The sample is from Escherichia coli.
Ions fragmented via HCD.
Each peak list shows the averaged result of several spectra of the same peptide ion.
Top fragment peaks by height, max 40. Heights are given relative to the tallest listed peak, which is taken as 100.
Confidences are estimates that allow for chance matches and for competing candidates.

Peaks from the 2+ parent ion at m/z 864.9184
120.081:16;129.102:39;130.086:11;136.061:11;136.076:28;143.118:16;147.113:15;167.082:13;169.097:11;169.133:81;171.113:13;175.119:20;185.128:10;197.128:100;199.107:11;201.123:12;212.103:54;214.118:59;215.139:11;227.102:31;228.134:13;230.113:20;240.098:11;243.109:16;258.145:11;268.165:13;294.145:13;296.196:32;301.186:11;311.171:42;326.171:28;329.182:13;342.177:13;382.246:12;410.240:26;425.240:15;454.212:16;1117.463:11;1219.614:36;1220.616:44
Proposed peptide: ASAVLAVMDYTQMNSK (probable, 90%)
PTMs: none
Chemical formula: C73H121N19O25S2
Theoretical neutral mass: 1727.8222 Da
Matched intensity: 27%
Backbone bonds with an ion: 4 of 15
Stretches of unproven order: A1-A3, L5-V7, M8-S15
Interpreted peaks:
120.081:16 (none);129.102:39 (y1-H2O);130.086:11 (y1-NH3);136.061:11 (none);136.076:28 (Imm-Y);143.118:16 (none);147.113:15 (y1);167.082:13 (none);169.097:11 (none);169.133:81 (none);171.113:13 (none);175.119:20 (none);185.128:10 (none);197.128:100 (none);199.107:11 (none);201.123:12 (none);212.103:54 (b3-H2O);214.118:59 (none);215.139:11 (none);227.102:31 (none);228.134:13 (none);230.113:20 (b3);240.098:11 (none);243.109:16 (none);258.145:11 (int SAV);268.165:13 (none);294.145:13 (none);296.196:32 (none);301.186:11 (a4);311.171:42 (b4-H2O);326.171:28 (none);329.182:13 (b4);342.177:13 (none);382.246:12 (none);410.240:26 (none);425.240:15 (none);454.212:16 (none);1117.463:11 (y9);1219.614:36 (none);1220.616:44 (none)